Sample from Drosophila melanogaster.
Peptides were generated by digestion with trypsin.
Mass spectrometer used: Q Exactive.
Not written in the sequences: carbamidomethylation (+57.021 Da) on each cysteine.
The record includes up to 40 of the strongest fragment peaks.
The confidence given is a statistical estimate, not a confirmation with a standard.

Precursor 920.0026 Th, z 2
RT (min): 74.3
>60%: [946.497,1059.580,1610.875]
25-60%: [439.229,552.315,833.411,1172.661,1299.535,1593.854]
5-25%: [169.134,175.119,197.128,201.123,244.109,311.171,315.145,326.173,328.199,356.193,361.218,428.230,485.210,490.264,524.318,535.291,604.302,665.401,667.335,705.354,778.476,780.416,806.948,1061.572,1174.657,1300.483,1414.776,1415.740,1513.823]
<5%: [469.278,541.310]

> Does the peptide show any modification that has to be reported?
Nope.

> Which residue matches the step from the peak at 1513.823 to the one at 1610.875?
The difference is 97.052, which corresponds to proline (P), residue mass 97.053.

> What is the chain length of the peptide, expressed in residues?
16 residues in total.

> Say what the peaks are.
y1	175.119
y3	361.218
y4	490.264
y5	604.302
y6	705.354
y7	833.411
y8	946.497
y9	1059.580
y10	1172.661
y12	1414.776
y13	1513.823
y14	1610.875
b3	326.173
b6	667.335
b7	780.416
y14-NH3	1593.854
a2	201.123
internal-PV-CO	169.134
internal-PV	197.128
internal-PVN	311.171
internal-NQI	356.193
internal-PVNQ	439.229
internal-NQII	469.278
internal-PVNQI	552.315
internal-PVNQII	665.401

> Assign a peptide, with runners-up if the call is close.
1) DIPVNQIIIQTNESVR	99%